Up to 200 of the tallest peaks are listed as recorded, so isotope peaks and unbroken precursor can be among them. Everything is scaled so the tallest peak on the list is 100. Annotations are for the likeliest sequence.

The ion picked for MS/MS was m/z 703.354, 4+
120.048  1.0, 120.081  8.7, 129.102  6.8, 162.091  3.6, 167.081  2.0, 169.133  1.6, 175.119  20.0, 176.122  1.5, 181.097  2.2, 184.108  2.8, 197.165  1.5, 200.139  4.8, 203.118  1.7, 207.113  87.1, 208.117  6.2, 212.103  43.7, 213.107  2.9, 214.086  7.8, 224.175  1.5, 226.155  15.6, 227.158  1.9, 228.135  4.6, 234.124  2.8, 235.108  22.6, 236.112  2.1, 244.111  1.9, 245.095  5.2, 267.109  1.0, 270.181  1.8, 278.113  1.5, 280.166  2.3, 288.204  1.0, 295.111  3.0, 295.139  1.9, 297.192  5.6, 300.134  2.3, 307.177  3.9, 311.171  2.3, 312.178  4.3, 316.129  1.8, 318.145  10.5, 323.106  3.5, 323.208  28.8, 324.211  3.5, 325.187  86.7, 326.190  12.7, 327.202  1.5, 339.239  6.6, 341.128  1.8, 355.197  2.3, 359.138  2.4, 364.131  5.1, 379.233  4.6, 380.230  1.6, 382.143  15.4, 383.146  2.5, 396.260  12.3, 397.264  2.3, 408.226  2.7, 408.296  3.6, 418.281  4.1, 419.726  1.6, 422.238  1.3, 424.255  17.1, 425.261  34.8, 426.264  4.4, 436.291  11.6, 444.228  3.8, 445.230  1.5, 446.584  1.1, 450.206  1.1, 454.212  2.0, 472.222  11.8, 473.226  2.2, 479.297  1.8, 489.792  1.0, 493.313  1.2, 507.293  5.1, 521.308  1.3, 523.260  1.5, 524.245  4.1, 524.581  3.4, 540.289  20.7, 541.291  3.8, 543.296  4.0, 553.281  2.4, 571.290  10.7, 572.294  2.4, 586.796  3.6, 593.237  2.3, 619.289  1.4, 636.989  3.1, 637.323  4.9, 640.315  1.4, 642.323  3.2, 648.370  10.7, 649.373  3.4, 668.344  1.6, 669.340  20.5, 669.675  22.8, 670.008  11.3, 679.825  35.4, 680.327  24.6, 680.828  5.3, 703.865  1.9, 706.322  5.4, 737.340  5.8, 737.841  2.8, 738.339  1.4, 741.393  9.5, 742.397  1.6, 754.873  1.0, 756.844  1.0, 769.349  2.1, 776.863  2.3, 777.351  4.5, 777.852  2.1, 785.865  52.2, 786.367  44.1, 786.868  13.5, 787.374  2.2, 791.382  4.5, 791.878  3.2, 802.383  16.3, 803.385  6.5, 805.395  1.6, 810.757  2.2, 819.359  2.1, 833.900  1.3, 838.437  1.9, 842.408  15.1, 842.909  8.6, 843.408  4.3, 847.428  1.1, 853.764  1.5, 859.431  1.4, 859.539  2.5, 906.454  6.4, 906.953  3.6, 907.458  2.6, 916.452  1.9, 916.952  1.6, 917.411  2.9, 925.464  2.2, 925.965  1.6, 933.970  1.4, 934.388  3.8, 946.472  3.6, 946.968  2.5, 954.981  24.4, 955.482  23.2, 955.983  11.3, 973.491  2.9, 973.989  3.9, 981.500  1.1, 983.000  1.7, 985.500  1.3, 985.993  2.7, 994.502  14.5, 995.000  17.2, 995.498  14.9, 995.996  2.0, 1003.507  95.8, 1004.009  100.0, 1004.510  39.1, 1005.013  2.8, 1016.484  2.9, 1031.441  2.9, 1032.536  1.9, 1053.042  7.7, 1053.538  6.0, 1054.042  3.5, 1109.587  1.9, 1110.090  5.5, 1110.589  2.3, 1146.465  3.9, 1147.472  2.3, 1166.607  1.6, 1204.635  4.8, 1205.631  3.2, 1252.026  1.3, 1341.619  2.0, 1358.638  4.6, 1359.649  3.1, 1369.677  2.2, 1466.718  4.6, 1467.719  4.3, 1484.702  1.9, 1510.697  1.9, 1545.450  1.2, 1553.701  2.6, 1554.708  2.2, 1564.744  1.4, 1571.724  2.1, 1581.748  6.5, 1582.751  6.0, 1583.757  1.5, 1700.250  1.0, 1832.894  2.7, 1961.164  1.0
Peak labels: 175.12 -> y1 | 312.18 -> y2 | 425.26 -> y3 | 540.29 -> y4 | 802.38 -> y6 | 917.41 -> y7 | 1016.48 -> y8 | 586.80 -> y9^2 | 1358.64 -> y11 | 679.83 -> y11^2 | 737.34 -> y12^2 | 785.87 -> y13^2 | 524.25 -> y13^3 | 842.41 -> y14^2 | 906.45 -> y15^2 | 954.98 -> y16^2 | 636.99 -> y16^3 | 1003.51 -> y17^2 | 669.34 -> y17^3 | 1053.04 -> y18^2 | 1109.59 -> y19^2 | 1166.61 -> y20^2 | 859.43 -> y22^3 | 235.11 -> b2 | 382.14 -> b3 | 593.24 -> b5 | 706.32 -> b6 | 805.40 -> b7 | 523.26 -> y4-NH3 | 450.21 -> y7-H2O^2 | 1341.62 -> y11-NH3 | 1553.70 -> y13-NH3 | 776.86 -> y13-H2O^2 | 777.35 -> y13-NH3^2 | 833.90 -> y14-NH3^2 | 946.47 -> y16-NH3^2 | 994.50 -> y17-H2O^2 | 318.15 -> b3-CH4SO | 364.13 -> b3-H2O | 642.32 -> b6-CH4SO | 741.39 -> b7-CH4SO | 207.11 -> a2 | 184.11 -> internal PN-CO | 200.14 -> internal NL-CO | 212.10 -> internal PN | 226.16 -> internal PK | 228.14 -> internal NL | 245.10 -> internal M(ox)P | 295.11 -> internal FM(ox) | 323.21 -> internal PPK | 325.19 -> internal PNL | 327.20 -> internal NLV | 339.24 -> internal PKI | 359.14 -> internal M(ox)PN | 424.26 -> internal PNLV | 436.29 -> internal PPKI | 472.22 -> internal M(ox)PNL | 521.31 -> internal PNLVP | 648.37 -> internal PPKIPD | 120.08 -> imm(F) | 176.12 -> y1 isotope | 208.12 -> a2 isotope | 213.11 -> internal PN isotope | 227.16 -> internal PK isotope | 236.11 -> b2 isotope | 324.21 -> internal PPK isotope | 326.19 -> internal PNL isotope | 383.15 -> b3 isotope | 426.26 -> y3 isotope | 473.23 -> internal M(ox)PNL isotope | 524.58 -> y13^3 isotope | 541.29 -> y4 isotope | 637.32 -> y16^3 isotope | 649.37 -> internal PPKIPD isotope | 669.68 -> y17^3 isotope | 670.01 -> y17^3 2nd isotope | 680.33 -> y11^2 isotope | 680.83 -> y11^2 2nd isotope | 737.84 -> y12^2 isotope | 738.34 -> y12^2 2nd isotope | 742.40 -> b7-CH4SO isotope | 777.85 -> y13-NH3^2 isotope | 786.37 -> y13^2 isotope | 786.87 -> y13^2 2nd isotope | 787.37 -> y13^2 3rd isotope | 803.39 -> y6 isotope | 842.91 -> y14^2 isotope | 843.41 -> y14^2 2nd isotope | 906.95 -> y15^2 isotope | 907.46 -> y15^2 2nd isotope | 946.97 -> y16-NH3^2 isotope | 955.48 -> y16^2 isotope | 955.98 -> y16^2 2nd isotope | 995.00 -> y17-H2O^2 isotope | 995.50 -> y17-H2O^2 2nd isotope | 996.00 -> y17-H2O^2 3rd isotope | 1004.01 -> y17^2 isotope | 1004.51 -> y17^2 2nd isotope | 1005.01 -> y17^2 3rd isotope | 1053.54 -> y18^2 isotope | 1054.04 -> y18^2 2nd isotope | 1359.65 -> y11 isotope | 1554.71 -> y13-NH3 isotope
Candidate sequences:
  SFM(ox)PNLVPPKIPDGERVDFDDIHR (confidence 99%)
Share of listed intensity explained: 83% | Backbone bonds with an ion: 20 of 23 | Source protein: Troponin T, cardiac muscle (TNNT2, P45379) | Precursor neutral mass: 2809.387 Da | Order not fixed by the main ion series: S1-F2, G14-E15, F19-D20

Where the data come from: Sampled organism(s): Homo sapiens. Conditions of this sample: clinical group: histologically normal; time: fetal; material: heart; extract: basic reversed-phase peptide fractionation; method: basic reversed-phase fractionation, LTQ Orbitrap Elite; fraction: 22. The digest was prepared with trypsin. Which fragmentation method? HCD.